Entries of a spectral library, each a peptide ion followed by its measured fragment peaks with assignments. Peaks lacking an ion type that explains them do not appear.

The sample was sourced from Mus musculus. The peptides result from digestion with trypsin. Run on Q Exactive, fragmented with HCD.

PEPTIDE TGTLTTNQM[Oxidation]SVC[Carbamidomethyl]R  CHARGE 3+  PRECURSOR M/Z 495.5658
1) 131.081 <268> <a2>
2) 159.076 <351> <b2>
3) 175.118 <340> <y1>
4) 185.092 <109> <int TT-18>
5) 187.143 <298> <int TL-28>
6) 198.087 <76> <int TN-18>
7) 203.102 <73> <int TT>
8) 215.138 <151> <int TL>
9) 216.098 <115> <int TN>
10) 242.112 <208> <b3-18>
11) 243.108 <84> <int NQ>
12) 260.124 <181> <b3>
13) 318.123 <171> <y2-17>
14) 335.149 <620> <y2>
15) 355.196 <129> <b4-18>
16) 434.217 <379> <y3>
17) 456.244 <132> <b5-18>
18) 503.236 <122> <y4-18>
19) 521.249 <1000> <y4>
20) 557.292 <120> <b6-18>
21) 604.286 <338> <y10-18^2>
22) 668.284 <253> <y5>
23) 732.344 <71> <y6-64>
24) 910.384 <96> <y7>
Reliability: 99%

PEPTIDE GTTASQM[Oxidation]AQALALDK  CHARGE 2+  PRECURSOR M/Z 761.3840
1) 129.102 <337> <y1-18>
2) 141.066 <146> <b2-18>
3) 147.113 <355> <y1>
4) 159.076 <183> <b2>
5) 173.092 <226> <int TA>
6) 216.097 <193> <int SQ>
7) 229.118 <142> <int LD>
8) 242.113 <1000> <b3-18>
9) 260.124 <259> <b3>
10) 262.139 <766> <y2>
11) 313.150 <587> <b4-18>
12) 375.224 <421> <y3>
13) 446.261 <698> <y4>
14) 559.345 <327> <y5>
15) 630.382 <640> <y6>
16) 758.440 <255> <y7>
17) 829.478 <761> <y8>
18) 912.512 <281> <y9-64>
19) 976.509 <370> <y9>
20) 1104.580 <163> <y10>
21) 1127.606 <411> <y11-64>
22) 1191.606 <335> <y11>
Reliability: 99%

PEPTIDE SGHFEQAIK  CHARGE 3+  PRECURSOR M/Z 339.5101
1) 74.061 <46> <y1^2>
2) 84.045 <628> <immonium E-18>
3) 84.081 <649> <immonium K-17>
4) 86.097 <1000> <immonium L/I>
5) 101.071 <132> <immonium Q>
6) 102.055 <236> <immonium E>
7) 110.071 <425> <immonium H>
8) 120.081 <523> <immonium F>
9) 129.102 <584> <y1-18>
10) 130.086 <532> <y1-17>
11) 147.112 <775> <y1>
12) 157.133 <180> <int AI-28>
13) 167.092 <154> <int GH-28>
14) 185.128 <46> <int AI>
15) 195.087 <386> <int GH>
16) 242.185 <42> <y2-18>
17) 260.196 <169> <y2>
18) 264.109 <151> <b3-18>
19) 282.119 <333> <b3>
20) 285.134 <48> <int HF>
21) 331.233 <131> <y3>
22) 342.156 <94> <int GHF>
23) 401.191 <56> <a4>
24) 428.223 <41> <y7-17^2>
25) 429.188 <98> <b4>
26) 442.265 <175> <y4-17>
27) 471.197 <49> <int GHFE>
28) 558.231 <95> <b5>
29) 718.375 <57> <y6-17>
Reliability: 99%

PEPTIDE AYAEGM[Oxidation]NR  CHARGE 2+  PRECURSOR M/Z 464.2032
1) 84.045 <101> <immonium E-18>
2) 136.075 <971> <immonium Y>
3) 175.118 <139> <y1>
4) 207.112 <1000> <a2>
5) 235.107 <330> <b2>
6) 429.220 <180> <y4-64>
7) 493.218 <187> <y4>
8) 558.263 <190> <y5-64>
9) 622.260 <130> <y5>
10) 629.300 <529> <y6-64>
11) 693.294 <297> <y6>
Reliability: 99%

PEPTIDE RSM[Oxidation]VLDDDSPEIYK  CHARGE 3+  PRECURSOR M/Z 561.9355
1) 129.102 <552> <y1-18>
2) 130.086 <298> <y1-17>
3) 136.075 <483> <immonium Y>
4) 147.112 <436> <y1>
5) 196.091 <127> <b3^2>
6) 310.176 <220> <y2>
7) 314.135 <86> <int SPE>
8) 340.187 <118> <int PEI>
9) 391.176 <508> <b3>
10) 423.259 <213> <y3>
11) 426.244 <79> <b4-64>
12) 462.249 <596> <a4>
13) 490.244 <1000> <b4>
14) 539.330 <118> <b5-64>
15) 552.301 <73> <y4>
16) 603.328 <246> <b5>
17) 649.356 <452> <y5>
18) 654.355 <161> <b6-64>
19) 718.355 <76> <b6>
20) 736.383 <173> <y6>
21) 851.412 <173> <y7>
22) 884.409 <105> <b8-64>
23) 966.440 <95> <y8>
24) 1081.466 <190> <y9>
Reliability: 99%